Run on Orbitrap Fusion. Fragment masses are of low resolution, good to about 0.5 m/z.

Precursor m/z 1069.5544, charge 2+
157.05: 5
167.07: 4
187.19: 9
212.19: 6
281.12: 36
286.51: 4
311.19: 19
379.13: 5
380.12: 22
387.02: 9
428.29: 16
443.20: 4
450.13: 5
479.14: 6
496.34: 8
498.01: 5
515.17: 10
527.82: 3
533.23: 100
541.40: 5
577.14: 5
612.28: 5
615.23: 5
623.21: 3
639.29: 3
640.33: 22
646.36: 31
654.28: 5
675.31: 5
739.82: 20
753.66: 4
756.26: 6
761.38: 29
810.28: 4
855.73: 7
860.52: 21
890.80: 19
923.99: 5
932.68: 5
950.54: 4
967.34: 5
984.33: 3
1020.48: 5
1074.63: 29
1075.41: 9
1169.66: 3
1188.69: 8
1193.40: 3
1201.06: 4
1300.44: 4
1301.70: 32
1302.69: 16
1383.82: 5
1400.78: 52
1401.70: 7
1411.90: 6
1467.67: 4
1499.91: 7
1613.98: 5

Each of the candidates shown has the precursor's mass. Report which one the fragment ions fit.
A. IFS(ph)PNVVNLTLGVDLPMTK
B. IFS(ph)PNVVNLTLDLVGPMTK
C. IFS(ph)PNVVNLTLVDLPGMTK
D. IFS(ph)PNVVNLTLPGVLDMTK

Answer: C
Matched b and y ions by option: 10 for A, 11 for B, 13 for C and 10 for D.

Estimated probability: 99%
Identified fragments: y3 379.13 | y5 533.23 | y6 646.36 | y7 761.38 | y8 860.52 | y10 1074.63 | y12 1301.70 | y13 1400.78 | y14 1499.91 | y15 1613.98 | b3 428.29 | b5 639.29 | y5-H2O 515.17 | y11-H2O 1169.66 | y13-NH3 1383.82 | y17-H3PO4^2 890.80 | b5-H3PO4 541.40 | b6-H3PO4 640.33 | y12 13C 1302.69 | y13 13C 1401.70